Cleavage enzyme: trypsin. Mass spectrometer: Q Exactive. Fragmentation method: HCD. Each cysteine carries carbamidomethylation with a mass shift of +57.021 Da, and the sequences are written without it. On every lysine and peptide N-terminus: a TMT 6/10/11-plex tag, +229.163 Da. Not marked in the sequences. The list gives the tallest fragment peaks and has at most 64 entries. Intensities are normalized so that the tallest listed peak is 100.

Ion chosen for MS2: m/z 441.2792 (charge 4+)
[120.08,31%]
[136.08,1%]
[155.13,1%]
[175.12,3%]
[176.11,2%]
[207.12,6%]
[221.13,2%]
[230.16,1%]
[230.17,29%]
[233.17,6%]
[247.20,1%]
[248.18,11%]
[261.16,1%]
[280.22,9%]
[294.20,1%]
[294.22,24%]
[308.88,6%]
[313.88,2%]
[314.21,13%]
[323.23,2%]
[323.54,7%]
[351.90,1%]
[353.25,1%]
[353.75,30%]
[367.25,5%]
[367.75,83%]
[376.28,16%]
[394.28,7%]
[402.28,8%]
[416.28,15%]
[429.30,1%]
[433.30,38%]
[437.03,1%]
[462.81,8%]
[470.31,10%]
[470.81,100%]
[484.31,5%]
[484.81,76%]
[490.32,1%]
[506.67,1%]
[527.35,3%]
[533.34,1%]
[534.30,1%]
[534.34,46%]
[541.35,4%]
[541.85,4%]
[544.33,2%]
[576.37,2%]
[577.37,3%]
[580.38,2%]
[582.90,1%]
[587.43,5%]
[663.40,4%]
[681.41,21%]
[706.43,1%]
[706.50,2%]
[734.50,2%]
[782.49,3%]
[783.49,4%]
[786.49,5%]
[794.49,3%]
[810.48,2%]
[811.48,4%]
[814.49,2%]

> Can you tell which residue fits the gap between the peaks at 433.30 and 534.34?
The residue matching the gap of 101.04 is threonine (T), residue mass 101.05.

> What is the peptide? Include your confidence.
  KFPHLFTGK, very strong, 99%

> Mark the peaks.
120.08: F immonium, 230.17: cleaved tag, 233.17: internal LF-28, 261.16: internal LF, 294.22: b1^2, 323.54: b4^3, 367.75: b2^2, 376.28: y1, 416.28: b3^2, 433.30: y2, 484.81: b4^2, 534.34: y3, 541.35: b5^2, 541.85: b5^2+i, 587.43: b1, 663.40: y4-18, 681.41: y4, 706.50: a2, 734.50: b2, 794.49: y5

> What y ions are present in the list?
y1, y2, y3, y4 and y5.

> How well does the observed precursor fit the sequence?
Theoretical m/z 441.2800; mass error -1.9 ppm.

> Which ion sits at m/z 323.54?
The peak at m/z 323.54 is assigned to b4^3, which represents the first 4 residues (KFPH), charge 3+.

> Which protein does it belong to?
Vacuolar protein sorting-associated protein 4A (VPS4A, Q9UN37), residues 148 to 156; the same sequence is also encoded elsewhere (other genes: 1).